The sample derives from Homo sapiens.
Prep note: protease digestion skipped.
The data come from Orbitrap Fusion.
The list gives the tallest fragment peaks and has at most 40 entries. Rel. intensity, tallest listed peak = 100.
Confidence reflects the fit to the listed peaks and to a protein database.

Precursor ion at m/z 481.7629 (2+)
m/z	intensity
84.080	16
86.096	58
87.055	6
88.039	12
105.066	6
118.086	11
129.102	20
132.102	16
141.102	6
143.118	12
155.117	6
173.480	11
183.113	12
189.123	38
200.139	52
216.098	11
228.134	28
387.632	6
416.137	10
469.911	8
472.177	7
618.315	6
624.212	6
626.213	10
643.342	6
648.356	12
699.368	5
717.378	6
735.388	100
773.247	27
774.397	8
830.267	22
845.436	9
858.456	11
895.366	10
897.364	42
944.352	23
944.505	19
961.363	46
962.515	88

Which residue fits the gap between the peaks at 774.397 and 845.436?
Peak-to-peak difference 71.039; matches alanine (A), residue mass 71.037.

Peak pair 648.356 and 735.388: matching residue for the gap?
The two peaks differ by 87.032; this matches serine (S), residue mass 87.032.

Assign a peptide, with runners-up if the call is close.
NLSTKTEAV
Estimated confidence: confident

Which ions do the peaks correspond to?
imm(K-NH3) (84.080), imm(L/I) (86.096), a1 (87.055), y1 (118.086), y2 (189.123), a2 (200.139), b2 (228.134), y6 (648.356), y7-H2O (717.378), y7 (735.388), b7 (774.397), b8 (845.436), precursor (962.515)

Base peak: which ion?
At m/z 735.388 the ion is y7, which denotes the last 7 residues (STKTEAV), charge 1+.

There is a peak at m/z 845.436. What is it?
m/z 845.436 is labelled b8, which refers to the first 8 residues (NLSTKTEA), charge 1+.

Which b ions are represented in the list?
b2, b7 and b8.

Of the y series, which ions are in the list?
y1, y2, y6 and y7.